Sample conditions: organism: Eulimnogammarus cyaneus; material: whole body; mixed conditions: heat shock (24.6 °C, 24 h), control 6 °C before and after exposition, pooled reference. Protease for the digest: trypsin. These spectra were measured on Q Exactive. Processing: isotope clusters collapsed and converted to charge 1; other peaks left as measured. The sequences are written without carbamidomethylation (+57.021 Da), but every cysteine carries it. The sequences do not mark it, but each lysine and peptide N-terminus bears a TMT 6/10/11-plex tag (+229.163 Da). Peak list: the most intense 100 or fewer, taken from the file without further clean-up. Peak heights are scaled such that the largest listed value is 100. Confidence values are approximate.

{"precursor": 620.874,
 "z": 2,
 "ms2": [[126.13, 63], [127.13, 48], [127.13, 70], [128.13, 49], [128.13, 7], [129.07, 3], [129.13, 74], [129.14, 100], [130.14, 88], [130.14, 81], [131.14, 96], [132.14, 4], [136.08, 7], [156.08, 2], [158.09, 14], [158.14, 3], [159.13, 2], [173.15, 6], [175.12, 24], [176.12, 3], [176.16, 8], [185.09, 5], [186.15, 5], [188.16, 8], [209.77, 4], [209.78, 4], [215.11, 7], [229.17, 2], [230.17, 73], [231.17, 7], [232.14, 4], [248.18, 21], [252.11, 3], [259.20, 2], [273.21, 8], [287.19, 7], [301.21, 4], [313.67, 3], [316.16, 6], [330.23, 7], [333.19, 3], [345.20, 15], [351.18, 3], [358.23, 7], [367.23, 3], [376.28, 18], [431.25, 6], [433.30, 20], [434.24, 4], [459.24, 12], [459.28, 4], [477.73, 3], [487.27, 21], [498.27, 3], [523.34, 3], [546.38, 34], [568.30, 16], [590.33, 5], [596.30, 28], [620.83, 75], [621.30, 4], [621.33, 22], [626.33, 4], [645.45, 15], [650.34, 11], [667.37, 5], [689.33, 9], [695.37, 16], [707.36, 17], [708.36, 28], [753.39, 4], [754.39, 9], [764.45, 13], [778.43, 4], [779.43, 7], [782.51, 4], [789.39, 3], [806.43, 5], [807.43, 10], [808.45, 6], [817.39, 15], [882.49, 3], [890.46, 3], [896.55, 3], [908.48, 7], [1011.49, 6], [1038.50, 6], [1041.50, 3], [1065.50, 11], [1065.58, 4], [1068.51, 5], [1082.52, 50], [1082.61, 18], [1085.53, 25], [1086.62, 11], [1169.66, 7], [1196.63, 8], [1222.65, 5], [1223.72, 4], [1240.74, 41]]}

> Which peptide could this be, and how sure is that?
DNHVLGK (prob. 95%)

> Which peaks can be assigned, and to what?
y1: 376.28
y2: 433.30
y3: 546.38
y4: 645.45
y5: 782.51
y6: 896.55
b1: 345.20
b2: 459.24
b3: 596.30
b4: 695.37
b5: 808.45
a2: 431.25
a3: 568.30
a4: 667.37
p: 1240.74
internal-NHV: 351.18
whole tag: 230.17
tag reporter: 126.13
tag reporter: 127.13
tag reporter: 127.13
tag reporter: 128.13
tag reporter: 128.13
tag reporter: 129.13
tag reporter: 129.14
tag reporter: 130.14
tag reporter: 130.14
tag reporter: 131.14
tag reporter iso1: 132.14
whole tag iso1: 231.17